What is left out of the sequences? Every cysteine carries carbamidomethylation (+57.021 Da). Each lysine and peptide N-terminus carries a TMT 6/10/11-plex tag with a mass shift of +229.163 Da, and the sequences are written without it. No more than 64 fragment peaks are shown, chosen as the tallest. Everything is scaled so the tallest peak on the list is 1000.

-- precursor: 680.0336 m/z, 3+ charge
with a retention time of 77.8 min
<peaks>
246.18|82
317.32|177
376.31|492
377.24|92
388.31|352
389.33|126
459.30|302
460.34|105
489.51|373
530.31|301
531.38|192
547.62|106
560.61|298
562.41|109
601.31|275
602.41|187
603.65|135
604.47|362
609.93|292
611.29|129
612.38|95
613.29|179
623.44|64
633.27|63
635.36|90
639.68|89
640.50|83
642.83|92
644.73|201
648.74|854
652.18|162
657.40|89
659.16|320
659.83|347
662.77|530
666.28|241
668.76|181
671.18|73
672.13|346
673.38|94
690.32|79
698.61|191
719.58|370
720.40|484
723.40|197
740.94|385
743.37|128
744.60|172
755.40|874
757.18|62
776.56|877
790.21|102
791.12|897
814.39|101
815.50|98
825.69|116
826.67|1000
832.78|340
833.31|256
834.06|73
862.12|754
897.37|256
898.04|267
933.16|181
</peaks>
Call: FSFPGTTGSLAAAAAAAAAR, highly likely, 90%
Molecular formula: C88[13C]4H145N24[15N]O27
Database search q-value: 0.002
Neutral mass: 2037.079 Da
Residues whose order the peaks leave open: F1-F3, P4-L10, A19-R20
Ions assigned: y2+ 246.18, y3+ 317.32, y4+ 388.31, y5+ 459.30, y6+ 530.31, y7+ 601.31, y9+ 743.37, y10+ 814.39, b3+ 611.29, b10++ 613.29, b11++ 648.74, b13++ 719.58, b14++ 755.40, b4-H2O+ 690.32, y4+ isotope 389.33, y5+ isotope 460.34

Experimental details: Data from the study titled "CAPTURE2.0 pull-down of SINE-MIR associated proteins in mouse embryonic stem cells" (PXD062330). Taxonomy: Mus musculus. Sample conditions: strain: embryonic stem cells; material: cells; extract: CAPTURE2.0 biotin pull-down (biotinylated dCas9 with MIR-targeting sgRNAs). Cleaved with trypsin. Mass spectrometer Orbitrap Eclipse, fragmentation CID. Fragment tolerance: 0.5 m/z.